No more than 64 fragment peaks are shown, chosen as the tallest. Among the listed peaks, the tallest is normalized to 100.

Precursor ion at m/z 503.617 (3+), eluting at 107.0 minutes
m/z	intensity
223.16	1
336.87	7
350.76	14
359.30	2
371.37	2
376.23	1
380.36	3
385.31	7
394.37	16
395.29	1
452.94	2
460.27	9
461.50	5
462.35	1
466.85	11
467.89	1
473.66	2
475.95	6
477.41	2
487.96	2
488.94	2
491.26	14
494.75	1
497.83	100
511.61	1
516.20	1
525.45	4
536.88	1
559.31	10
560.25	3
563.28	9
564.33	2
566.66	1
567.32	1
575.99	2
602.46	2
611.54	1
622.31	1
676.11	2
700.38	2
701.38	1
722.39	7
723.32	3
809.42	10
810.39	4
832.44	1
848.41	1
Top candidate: [TMT6plex]-YLGHSYVTAIR (confidence 99%)
PTMs: a TMT 6/10/11-plex tag on the N-terminus
Theoretical neutral mass: 1507.8350 Da
Explained intensity: 78%
Backbone bonds with an ion: 6 of 10
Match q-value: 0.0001
Specificity: one end was not made by the enzyme
Annotated peaks: b4 2+ at 350.76; y3 at 359.30; b5-H2O 2+ at 385.31; b5 2+ at 394.37; y4 at 460.27; b6-H2O 2+ at 466.85; y8 2+ at 473.66; b6 2+ at 475.95; precursor-H2O 3+ at 497.83; b7 2+ at 525.45; y5 at 559.31; y5 isotope at 560.25; b3 at 563.28; b3 isotope at 564.33; b4 at 700.38; b4 isotope at 701.38; y6 at 722.39; y6 isotope at 723.32; y7 at 809.42; y7 isotope at 810.39

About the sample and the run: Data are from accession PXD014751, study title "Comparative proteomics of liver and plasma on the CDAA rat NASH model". The sample analysed here came from Rattus norvegicus. Experimental condition: strain: Han Wistar (RjHan:WI); time: 12 weeks on diet; diet: CDAA and CSAA animals mixed in one TMT plex. Digestion protease: trypsin. These are CID spectra acquired on Orbitrap Fusion Lumos. The fragment scans are low resolution (about ±0.5 m/z).